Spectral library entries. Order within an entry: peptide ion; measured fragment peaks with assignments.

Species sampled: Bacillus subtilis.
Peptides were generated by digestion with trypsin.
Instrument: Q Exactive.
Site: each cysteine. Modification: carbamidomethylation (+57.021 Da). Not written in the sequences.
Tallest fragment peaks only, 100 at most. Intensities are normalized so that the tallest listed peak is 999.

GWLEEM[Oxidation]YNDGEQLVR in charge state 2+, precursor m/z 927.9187
130.064 <216>;
132.080 <93>;
159.076 <53>;
159.091 <76> immonium W;
170.060 <332>;
175.118 <523> y1;
181.060 <71>;
185.163 <51>;
187.085 <51>;
213.158 <103>;
215.138 <79>;
216.111 <209> a2;
240.132 <76>;
243.133 <204>;
244.108 <999> b2;
262.087 <302>;
274.186 <197> y2;
276.165 <61>;
283.142 <111>;
357.194 <235> b3;
372.172 <84>;
375.166 <161>;
387.273 <150> y3;
388.113 <145>;
406.123 <59>;
454.300 <130>;
476.215 <140>;
486.228 <73> b4;
501.277 <417>;
515.329 <201> y4;
519.201 <57>;
561.734 <299>;
562.227 <171>;
597.255 <374> b5-H2O;
604.281 <150>;
639.786 <51>;
644.370 <52> y5;
653.798 <391>;
654.290 <236>;
675.308 <102>;
681.366 <101>;
701.397 <490> y6;
710.325 <203>;
738.389 <371>;
745.369 <269>;
759.861 <67>;
774.366 <59>;
802.392 <604>;
805.376 <52>;
816.419 <288> y7;
853.411 <179>;
854.400 <57>;
863.532 <82>;
895.922 <89> precursor-CH4SO++;
896.397 <60>;
913.438 <52> y8-NH3;
917.409 <335>;
918.401 <140>;
924.462 <191>;
930.463 <559> y8;
932.422 <65>;
988.442 <319>;
995.508 <109>;
996.478 <62>;
1045.477 <60>;
1059.476 <177>;
1060.494 <109>;
1076.484 <53> y9-NH3;
1082.511 <208>;
1083.533 <95>;
1093.511 <476> y9;
1094.538 <207>;
1095.494 <55>;
1129.504 <65>;
1144.545 <51>;
1146.501 <315>;
1147.533 <154>;
1175.460 <53>;
1176.560 <165> y10-CH4SO;
1177.527 <60>;
1181.573 <120>;
1193.490 <462>;
1195.482 <118>;
1240.559 <211> y10;
1245.596 <204>;
1247.580 <52>;
1280.660 <58>;
1305.595 <186>;
1306.580 <305>;
1307.560 <153>;
1308.583 <60>;
1344.664 <67>;
1369.615 <252> y11;
1419.640 <65>;
1434.630 <172>;
1435.667 <108>;
1436.623 <58>;
1498.660 <237> y12;
1499.644 <165>;
1500.621 <62>
Certainty: 99%

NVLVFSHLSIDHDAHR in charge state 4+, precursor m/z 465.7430
102.055 <61>;
109.065 <67>;
110.072 <231> immonium H;
120.081 <426> immonium F;
123.080 <66>;
127.086 <83>;
129.066 <51>;
129.102 <280>;
130.065 <918>;
130.086 <999>;
131.081 <61>;
136.075 <227>;
141.102 <82>;
143.117 <61>;
147.113 <224>;
158.092 <48> y1-NH3;
159.076 <140>;
169.061 <173>;
169.084 <117>;
169.097 <135>;
170.060 <536>;
173.092 <70>;
173.128 <164>;
175.118 <264> y1;
183.113 <392>;
185.163 <371>;
186.087 <344>;
186.123 <742> a2;
193.096 <71>;
199.107 <56>;
199.178 <253>;
201.124 <817>;
203.113 <59>;
210.023 <64>;
211.107 <160>;
213.158 <209>;
214.118 <235> b2;
215.138 <47>;
223.061 <63>;
227.103 <46>;
227.175 <83>;
229.116 <184>;
232.140 <671>;
235.141 <60>;
246.179 <48>;
294.179 <50>;
317.217 <51>;
318.152 <86> y5++;
342.705 <301>;
345.222 <551>;
355.064 <138>;
361.028 <171>;
362.025 <260>;
363.020 <150>;
368.179 <215>;
372.165 <61>;
383.213 <76> y3;
388.251 <79>;
429.879 <74> y11+++;
430.091 <61>;
431.082 <73>;
432.086 <229>;
437.202 <319>;
448.118 <47>;
449.119 <48>;
455.211 <165>;
456.291 <63>;
457.226 <43>;
458.304 <326>;
475.723 <82> y8++;
478.898 <167> y12+++;
479.227 <61>;
489.304 <215>;
498.244 <67> y4;
511.917 <201> y13+++;
545.342 <894>;
550.280 <50>;
588.369 <67>;
591.318 <77>;
600.786 <140> y10++;
601.304 <81>;
635.297 <214> y5;
644.307 <154> y11++;
670.358 <59>;
675.375 <148>;
702.419 <841>;
704.398 <424>;
705.392 <134>;
717.852 <211> y12++;
718.343 <268>;
731.377 <59>;
774.448 <52>;
800.412 <46>;
832.446 <121>;
833.426 <48>;
950.427 <172> y8;
953.492 <127>;
1025.502 <49>;
1049.045 <51>;
1741.130 <46>
Certainty: 99%